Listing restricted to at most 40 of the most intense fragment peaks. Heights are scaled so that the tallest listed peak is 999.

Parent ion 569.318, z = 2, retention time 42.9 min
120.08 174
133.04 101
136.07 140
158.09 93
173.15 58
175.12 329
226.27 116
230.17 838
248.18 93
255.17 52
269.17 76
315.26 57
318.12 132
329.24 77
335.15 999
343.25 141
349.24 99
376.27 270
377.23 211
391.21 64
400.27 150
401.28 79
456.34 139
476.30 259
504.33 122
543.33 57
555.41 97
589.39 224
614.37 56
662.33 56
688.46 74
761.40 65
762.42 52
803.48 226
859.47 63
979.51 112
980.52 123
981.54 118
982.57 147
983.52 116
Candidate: [TMT6plex]-FVIVDC[Carbamidomethyl]R - very strong, 99%
Modified residues: a TMT 6/10/11-plex tag on the N-terminus and carbamidomethylation on C6; Calculated monoisotopic mass: 1136.6215 Da; Matched intensity: 60%; Backbone bonds with an ion: 6 of 6; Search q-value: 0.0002; Species: Homo sapiens; Order not fixed by the main ion series: none
Marked peaks:
* 335.15 = y2
* 230.17 = whole tag
* 175.12 = y1
* 476.30 = b2
* 803.48 = b5
* 589.39 = b3
* 377.23 = b1
* 120.08 = F immonium
* 318.12 = y2-NH3
* 133.04 = C(cam) immonium
* 349.24 = a1
* 158.09 = y1-NH3
* 688.46 = b4
* 761.40 = y6
* 662.33 = y5

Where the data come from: The biological material was derived from Homo sapiens. Conditions of this sample: strain: SaOS-2; material: osteosarcoma cells; tmt mix: MST4 overexpression and empty vector control, three replicates each. Digest: trypsin. Fragmentation: HCD; instrument: Orbitrap Fusion.